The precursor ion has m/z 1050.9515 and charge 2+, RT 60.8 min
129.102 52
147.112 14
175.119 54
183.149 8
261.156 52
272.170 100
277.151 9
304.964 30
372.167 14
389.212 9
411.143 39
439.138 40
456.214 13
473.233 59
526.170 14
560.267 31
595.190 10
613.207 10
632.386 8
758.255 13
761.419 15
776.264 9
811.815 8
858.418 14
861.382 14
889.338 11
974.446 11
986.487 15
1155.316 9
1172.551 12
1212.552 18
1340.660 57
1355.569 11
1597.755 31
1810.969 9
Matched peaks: y4 (473.233), y2 (261.156), y1-18 (129.102), b4 (439.138), a4 (411.143), y5 (560.267), y10 (1212.552), b5 (526.170), y7 (861.382), y1 (147.112), b7-18 (758.255), y4-17 (456.214), b8 (889.338), b12 (1355.569), y8 (974.446), b6-18 (595.190), b6 (613.207), b7 (776.264)
Ranking:
* C(+39.99)TGHSSYITHLDWSPDNK: 0.70
Precursor neutral mass: 2099.888 Da

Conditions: This one is from Mus musculus. Sample details: material: male germ cells; fraction: fraction 2. Proteins were digested with trypsin. Instrument used: Q Exactive HF. Fragmentation used: HCD.